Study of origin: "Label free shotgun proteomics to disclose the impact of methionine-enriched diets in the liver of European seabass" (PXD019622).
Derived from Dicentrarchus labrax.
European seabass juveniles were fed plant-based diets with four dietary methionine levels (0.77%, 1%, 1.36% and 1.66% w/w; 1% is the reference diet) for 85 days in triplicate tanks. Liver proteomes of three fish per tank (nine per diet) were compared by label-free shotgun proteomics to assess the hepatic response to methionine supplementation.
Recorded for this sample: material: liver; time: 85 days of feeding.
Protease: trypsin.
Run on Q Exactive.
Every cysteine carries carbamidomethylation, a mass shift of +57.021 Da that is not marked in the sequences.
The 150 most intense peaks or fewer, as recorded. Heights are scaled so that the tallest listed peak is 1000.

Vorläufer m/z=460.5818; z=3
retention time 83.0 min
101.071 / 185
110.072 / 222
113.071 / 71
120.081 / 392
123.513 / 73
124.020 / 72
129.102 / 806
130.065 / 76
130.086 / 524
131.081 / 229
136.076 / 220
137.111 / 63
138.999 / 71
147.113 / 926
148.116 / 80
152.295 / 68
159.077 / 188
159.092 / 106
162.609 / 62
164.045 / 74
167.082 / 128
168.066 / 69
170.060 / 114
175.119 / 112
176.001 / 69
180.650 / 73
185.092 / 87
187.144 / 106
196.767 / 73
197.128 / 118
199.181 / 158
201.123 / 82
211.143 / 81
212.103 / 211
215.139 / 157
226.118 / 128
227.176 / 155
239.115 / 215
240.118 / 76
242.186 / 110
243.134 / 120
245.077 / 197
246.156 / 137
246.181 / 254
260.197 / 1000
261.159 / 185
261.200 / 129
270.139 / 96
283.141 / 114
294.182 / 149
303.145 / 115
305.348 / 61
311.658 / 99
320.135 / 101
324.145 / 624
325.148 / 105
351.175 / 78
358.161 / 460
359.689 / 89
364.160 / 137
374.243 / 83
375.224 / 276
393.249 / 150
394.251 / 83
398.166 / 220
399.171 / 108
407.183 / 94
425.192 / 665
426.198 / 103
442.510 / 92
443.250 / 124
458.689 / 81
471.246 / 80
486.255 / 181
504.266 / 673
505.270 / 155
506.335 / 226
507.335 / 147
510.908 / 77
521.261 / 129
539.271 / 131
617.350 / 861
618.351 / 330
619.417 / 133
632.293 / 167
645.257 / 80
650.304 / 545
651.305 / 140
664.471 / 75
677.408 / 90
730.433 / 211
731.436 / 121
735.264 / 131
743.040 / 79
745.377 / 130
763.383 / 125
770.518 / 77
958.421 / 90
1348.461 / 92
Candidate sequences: {"WHTPQIIEDLK": 0.98}
PTMs: none | Chemical formula: C64H98N16O18 | Calculated mass: 1378.7245 Da | Precursor error: -0.7 ppm | Matched intensity: 62% | Backbone bonds with an ion: 8 of 10 | Precursor neutral mass: 1378.724 Da | Residues the ladder does not order: W1-H2, P4-Q5
Interpreted peaks: 101.071 immonium Q; 110.072 immonium H; 129.102 y1-H2O; 130.086 y1-NH3; 147.113 y1; 148.116 y1 isotope; 159.092 immonium W; 199.181 internal II-CO; 215.139 internal IE-CO; 226.118 internal PQ; 227.176 internal II; 239.115 internal HT; 240.118 internal HT isotope; 242.186 y2-H2O; 243.134 internal IE; 245.077 internal ED; 260.197 y2; 261.200 y2 isotope; 324.145 b2; 325.148 b2 isotope; 358.161 internal IED; 375.224 y3; 407.183 b3-H2O; 425.192 b3; 426.198 b3 isotope; 471.246 internal IIED; 486.255 y4-H2O; 504.266 y4; 505.270 y4 isotope; 617.350 y5; 618.351 y5 isotope; 632.293 b5-H2O; 650.304 b5; 651.305 b5 isotope; 730.433 y6; 731.436 y6 isotope; 745.377 b6-H2O; 763.383 b6